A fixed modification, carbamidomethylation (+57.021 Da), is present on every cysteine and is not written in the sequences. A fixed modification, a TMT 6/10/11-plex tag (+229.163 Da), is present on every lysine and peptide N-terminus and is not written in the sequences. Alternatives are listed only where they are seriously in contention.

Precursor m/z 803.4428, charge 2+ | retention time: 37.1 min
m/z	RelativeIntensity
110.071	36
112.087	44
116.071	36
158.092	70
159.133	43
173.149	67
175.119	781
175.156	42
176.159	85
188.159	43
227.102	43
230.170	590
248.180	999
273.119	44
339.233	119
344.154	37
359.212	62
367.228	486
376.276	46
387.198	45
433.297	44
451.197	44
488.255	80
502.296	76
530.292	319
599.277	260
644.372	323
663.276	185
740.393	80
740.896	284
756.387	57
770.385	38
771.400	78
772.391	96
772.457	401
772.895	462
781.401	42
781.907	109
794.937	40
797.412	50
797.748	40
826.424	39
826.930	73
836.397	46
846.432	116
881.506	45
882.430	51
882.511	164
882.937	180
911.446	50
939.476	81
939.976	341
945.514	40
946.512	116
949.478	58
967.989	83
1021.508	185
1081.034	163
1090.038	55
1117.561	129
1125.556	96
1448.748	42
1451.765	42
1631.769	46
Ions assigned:
m/z 175.119: y1
m/z 359.212: b1
m/z 488.255: b2
m/z 836.397: b6
m/z 949.478: b7
m/z 158.092: y1-NH3
m/z 112.087: Imm-R-NH3
m/z 230.170: intact tag
Candidates, best first: {"EEYGGAILQQIR": 0.90}
PTMs: only the fixed ones; Precursor error: -0.9 ppm; Backbone bonds with an ion: 5 of 11; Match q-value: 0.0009; Protein's organism: Oceanidesulfovibrio marinus; Neutral mass: 1604.871 Da

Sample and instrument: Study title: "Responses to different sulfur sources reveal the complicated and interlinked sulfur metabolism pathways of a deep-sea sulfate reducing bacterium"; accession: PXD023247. The sample material stems from Oceanidesulfovibrio marinus. The sample: run type: fraction series; strain: CS1; material: cells. The sample was digested using trypsin. Fragmentation by HCD; spectra measured on Q Exactive Plus.